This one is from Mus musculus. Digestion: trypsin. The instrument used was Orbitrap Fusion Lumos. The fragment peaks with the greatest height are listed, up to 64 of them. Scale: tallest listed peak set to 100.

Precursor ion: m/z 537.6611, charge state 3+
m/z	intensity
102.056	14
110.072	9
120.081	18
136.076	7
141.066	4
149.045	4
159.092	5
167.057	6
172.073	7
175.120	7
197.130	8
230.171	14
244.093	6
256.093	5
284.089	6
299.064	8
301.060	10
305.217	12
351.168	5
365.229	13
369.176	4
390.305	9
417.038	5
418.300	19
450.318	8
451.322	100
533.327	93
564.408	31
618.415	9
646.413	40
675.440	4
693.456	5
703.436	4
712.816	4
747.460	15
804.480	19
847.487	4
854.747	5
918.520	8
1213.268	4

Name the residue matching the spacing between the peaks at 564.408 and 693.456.
The step is 129.048; glutamate (E) has residue mass 129.043 and matches it.

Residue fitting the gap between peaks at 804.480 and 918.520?
Observed difference: 114.040. Matching residue: asparagine (N). Residue mass: 114.043.

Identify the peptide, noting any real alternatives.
{"[TMTpro]-LDLTGNEIK[TMTpro]": "99%"}

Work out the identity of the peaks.
451.322 (y_1) | 564.408 (y_2) | 693.456 (y_3) | 418.300 (b_1) | 533.327 (b_2) | 646.413 (b_3) | 747.460 (b_4) | 804.480 (b_5) | 918.520 (b_6) | 675.440 (y_3-H2O) | 847.487 (y_5-NH3) | 390.305 (a_1) | 618.415 (a_3) | 172.073 (GN internal) | 244.093 (NE internal) | 102.056 (imm. E) | 305.217 (cleaved tag)